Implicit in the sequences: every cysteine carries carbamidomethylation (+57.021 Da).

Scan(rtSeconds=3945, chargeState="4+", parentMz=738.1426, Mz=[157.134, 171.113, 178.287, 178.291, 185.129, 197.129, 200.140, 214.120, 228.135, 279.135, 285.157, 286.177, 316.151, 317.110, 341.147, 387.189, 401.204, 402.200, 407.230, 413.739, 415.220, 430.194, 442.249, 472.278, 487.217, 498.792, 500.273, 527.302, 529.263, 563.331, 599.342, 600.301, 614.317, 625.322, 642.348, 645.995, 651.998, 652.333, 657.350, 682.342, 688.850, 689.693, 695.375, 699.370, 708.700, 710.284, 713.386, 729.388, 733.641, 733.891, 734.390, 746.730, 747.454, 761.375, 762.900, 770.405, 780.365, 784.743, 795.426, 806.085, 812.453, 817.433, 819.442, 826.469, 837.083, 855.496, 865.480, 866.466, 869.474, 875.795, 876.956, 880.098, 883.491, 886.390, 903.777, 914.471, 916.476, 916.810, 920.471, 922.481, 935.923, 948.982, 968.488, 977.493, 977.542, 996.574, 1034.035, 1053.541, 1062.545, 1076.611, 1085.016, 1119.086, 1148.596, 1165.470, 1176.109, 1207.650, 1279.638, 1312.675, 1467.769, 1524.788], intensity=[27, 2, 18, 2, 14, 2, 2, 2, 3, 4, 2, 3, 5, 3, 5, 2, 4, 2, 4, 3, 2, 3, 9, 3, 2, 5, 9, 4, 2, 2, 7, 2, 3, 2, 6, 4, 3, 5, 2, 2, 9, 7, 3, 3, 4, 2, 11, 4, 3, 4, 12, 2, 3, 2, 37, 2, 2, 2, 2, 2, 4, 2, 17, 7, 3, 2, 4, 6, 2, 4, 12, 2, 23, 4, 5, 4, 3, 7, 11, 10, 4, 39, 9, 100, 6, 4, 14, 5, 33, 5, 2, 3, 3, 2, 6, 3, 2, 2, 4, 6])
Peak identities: 157.134 a2, 171.113 internal IG, 185.129 b2, 200.140 internal NI-CO, 214.120 internal VN, 228.135 internal NI, 285.157 internal NIG, 286.177 b3, 316.151 internal TDV, 317.110 internal GGSD, 401.204 b4, 407.230 y3, 415.220 internal TDVV, 472.278 a5, 500.273 b5, 563.331 y4, 599.342 b6, 651.998 y18^3+, 652.333 y18^3+ isotope, 689.693 y19^3+, 695.375 b7-H2O, 708.700 y20^3+, 713.386 b7, 733.641 precursor-H2O^4+, 733.891 precursor-NH3^4+, 734.390 y12^2+, 747.454 y6, 762.900 y13^2+, 817.433 y23^3+, 819.442 y14^2+, 826.469 b8, 855.496 a9, 865.480 b9-H2O, 866.466 b9-NH3, 876.956 y15^2+, 883.491 b9, 920.471 y16^2+, 922.481 y26^3+, 948.982 y17^2+, 968.488 y18-H2O^2+, 977.493 y18^2+, 977.542 y8, 996.574 b10, 1034.035 y19^2+, 1053.541 y20-H2O^2+, 1062.545 y20^2+, 1076.611 y9, 1119.086 y21^2+, 1176.109 y22^2+, 1207.650 y10, 1312.675 b14, 1467.769 y12, 1524.788 y13
Plausible peptides:
* AITDVVNIGIGGSDLGPYMVTEALRPYK	confident
Chemical formula: C132H213N33O41S; Theoretical neutral mass: 2948.5317 Da; Precursor error: +3.2 ppm; Cleavages seen: 21 of 27; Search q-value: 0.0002; Organism: Escherichia coli; Order not shown by the fragments: A1-I2, P17-Y18, T21-E22, A23-L24, P26-K28

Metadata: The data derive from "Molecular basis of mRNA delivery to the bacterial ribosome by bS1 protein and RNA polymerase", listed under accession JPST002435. In terms of species, the sample is from Escherichia coli. Recorded for this sample: fraction: peptide SEC fraction 6. Cleaved with trypsin. Acquisition: HCD on Orbitrap Fusion Lumos.